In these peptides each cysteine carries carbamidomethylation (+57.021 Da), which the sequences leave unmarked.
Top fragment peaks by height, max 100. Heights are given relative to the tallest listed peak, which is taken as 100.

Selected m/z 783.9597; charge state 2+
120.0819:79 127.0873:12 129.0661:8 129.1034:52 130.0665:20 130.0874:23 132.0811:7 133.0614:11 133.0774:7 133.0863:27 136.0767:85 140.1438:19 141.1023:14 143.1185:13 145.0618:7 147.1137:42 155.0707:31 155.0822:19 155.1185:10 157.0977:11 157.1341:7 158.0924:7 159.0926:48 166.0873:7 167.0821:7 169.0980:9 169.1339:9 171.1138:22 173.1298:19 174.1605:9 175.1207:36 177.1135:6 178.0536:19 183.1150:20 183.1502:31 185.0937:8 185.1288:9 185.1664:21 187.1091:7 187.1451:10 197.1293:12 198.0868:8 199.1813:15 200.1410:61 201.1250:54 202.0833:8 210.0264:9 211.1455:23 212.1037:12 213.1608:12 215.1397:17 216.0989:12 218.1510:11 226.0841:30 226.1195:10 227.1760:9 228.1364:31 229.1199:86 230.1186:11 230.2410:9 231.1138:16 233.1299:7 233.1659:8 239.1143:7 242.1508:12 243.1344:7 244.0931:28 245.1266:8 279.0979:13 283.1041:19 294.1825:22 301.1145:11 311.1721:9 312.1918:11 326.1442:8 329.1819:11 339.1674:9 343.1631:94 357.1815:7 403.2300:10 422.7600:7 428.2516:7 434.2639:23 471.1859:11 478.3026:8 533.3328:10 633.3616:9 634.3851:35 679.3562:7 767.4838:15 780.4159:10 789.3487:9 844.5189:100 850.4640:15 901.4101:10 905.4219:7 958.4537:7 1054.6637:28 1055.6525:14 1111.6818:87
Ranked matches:
1. VENIGPLPITVSSLK	99%
Chemical formula: C71H123N17O22
Calculated mass: 1565.9029 Da
Precursor error: +1.3 ppm
Taxon: Homo sapiens
Precursor neutral mass: 1565.905 Da
Interpreted peaks:
129.1034	y1-H2O
130.0874	y1-NH3
147.1137	y1
201.1250	a2
229.1199	b2
294.1825	int PIT-H2O
312.1918	int PIT
339.1674	int ENI-H2O
343.1631	b3
357.1815	int ENI
422.7600	y8^2+
434.2639	y4
533.3328	y5
634.3851	y6
844.5189	y8
1054.6637	y10
1111.6818	y11

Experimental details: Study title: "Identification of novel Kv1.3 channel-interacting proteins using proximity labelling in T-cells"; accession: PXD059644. The origin of the sample is Homo sapiens. Proximity-labelling proteomics to find proteins interacting with the Kv1.3 potassium channel in Jurkat T cells. TurboID was fused to the N or C terminus of Kv1.3, or to a C-terminal fusion lacking the PDZ-binding motif, and stably expressed. Biotinylated proteins (streptavidin pull-down) and whole-cell proteomes were compared with untransduced control cells (n=3 per group). Conditions of this sample: strain: Jurkat clone E6-1; material: cells; medium: RPMI-1640 with 10% FBS. Protease for the digest: trypsin. Note that the instrument was Q Exactive. These are deconvoluted peaks, so an ion of higher charge, the precursor included, can appear at its 1+ m/z.